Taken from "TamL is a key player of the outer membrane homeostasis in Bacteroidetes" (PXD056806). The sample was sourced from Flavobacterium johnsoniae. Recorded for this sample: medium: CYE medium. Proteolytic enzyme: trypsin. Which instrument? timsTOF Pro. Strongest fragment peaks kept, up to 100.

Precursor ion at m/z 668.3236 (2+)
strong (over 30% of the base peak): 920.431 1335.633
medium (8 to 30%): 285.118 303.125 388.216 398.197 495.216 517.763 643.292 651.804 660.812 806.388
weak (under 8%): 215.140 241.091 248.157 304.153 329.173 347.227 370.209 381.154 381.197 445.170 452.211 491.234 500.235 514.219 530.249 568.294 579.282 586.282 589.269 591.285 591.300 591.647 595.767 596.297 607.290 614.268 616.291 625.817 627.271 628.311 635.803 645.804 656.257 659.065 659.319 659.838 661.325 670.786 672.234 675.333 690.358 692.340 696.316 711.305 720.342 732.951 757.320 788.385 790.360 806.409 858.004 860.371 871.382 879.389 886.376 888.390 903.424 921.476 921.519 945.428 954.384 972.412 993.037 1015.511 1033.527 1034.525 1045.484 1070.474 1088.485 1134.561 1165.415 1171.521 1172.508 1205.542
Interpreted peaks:
248.157 → y2 +TK
347.227 → y3 +V
591.300 → y5 +DE
692.340 → y6 +T
806.388 → y7 +N
920.431 → y8 +N
1033.527 → y9 +I
1134.561 → y10 +T
596.297 → y11 2+ +G
303.125 → b4
530.249 → b6 +IN
860.371 → b9 +NTD
1088.485 → b11 +EV
788.385 → y7-H2O
452.211 → y8-NH3 2+
1015.511 → y9-H2O
616.291 → y12-NH3 2+
285.118 → b4-H2O
398.197 → b5-H2O
627.271 → b7-NH3
1070.474 → b11-H2O
1171.521 → b12-H2O
1172.508 → b12-NH3
659.319 → p-H2O 2+
1335.633 → p
1034.525 → y9 13C
First choice: SGGTINNTDEVTK
Chance of being right: 99%
Runners-up: none close
Modifications: none
Error: +0.9 ppm
Share of listed intensity explained: 53%
Bonds covered: 10 of 12
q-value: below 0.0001